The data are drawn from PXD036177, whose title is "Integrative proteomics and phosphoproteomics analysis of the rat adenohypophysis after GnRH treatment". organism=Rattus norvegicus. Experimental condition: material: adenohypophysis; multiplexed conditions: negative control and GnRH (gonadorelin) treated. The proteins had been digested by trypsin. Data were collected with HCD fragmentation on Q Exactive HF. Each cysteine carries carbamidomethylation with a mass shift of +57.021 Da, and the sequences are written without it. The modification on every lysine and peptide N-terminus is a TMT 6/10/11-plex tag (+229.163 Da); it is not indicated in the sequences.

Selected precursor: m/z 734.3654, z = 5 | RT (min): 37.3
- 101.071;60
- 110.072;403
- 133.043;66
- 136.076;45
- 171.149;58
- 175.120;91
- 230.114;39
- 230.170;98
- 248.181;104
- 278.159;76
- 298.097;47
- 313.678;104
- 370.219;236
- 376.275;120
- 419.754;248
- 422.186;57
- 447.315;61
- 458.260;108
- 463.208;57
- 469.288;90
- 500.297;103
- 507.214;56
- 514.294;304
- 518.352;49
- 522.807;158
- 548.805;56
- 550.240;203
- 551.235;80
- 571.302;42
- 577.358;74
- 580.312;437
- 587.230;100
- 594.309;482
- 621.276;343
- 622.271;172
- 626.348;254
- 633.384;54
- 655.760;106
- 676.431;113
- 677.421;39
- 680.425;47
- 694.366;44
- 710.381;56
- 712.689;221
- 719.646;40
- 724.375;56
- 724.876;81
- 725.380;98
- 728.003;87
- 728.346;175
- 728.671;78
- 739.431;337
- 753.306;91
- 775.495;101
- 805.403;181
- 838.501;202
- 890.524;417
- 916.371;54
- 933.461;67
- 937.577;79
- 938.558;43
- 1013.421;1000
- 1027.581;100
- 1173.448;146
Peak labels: 101.071 is Imm-Q | 110.072 is Imm-H | 133.043 is Imm-C(cam) | 136.076 is Imm-Y | 175.120 is y1 | 230.114 is int(GAT) | 230.170 is whole tag | 458.260 is b2 | 463.208 is y3 | 550.240 is y4 | 621.276 is y5 | 626.348 is b4 | 739.431 is b5 | 805.403 is y7 | 838.501 is b6 | 933.461 is y8 | 937.577 is b7
Call: NNPAIVVVGNNGQINYDHQNDGATQALASCQR (90%)
Mods: only the fixed ones
Elemental formula: C149[13C]4H244N49[15N]O53S
Calculated monoisotopic mass: 3666.7760 Da
Mass error: +4.0 ppm
Share of listed intensity explained: 29%
Bond coverage: 11 of 31
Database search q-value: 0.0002
Species: Rattus norvegicus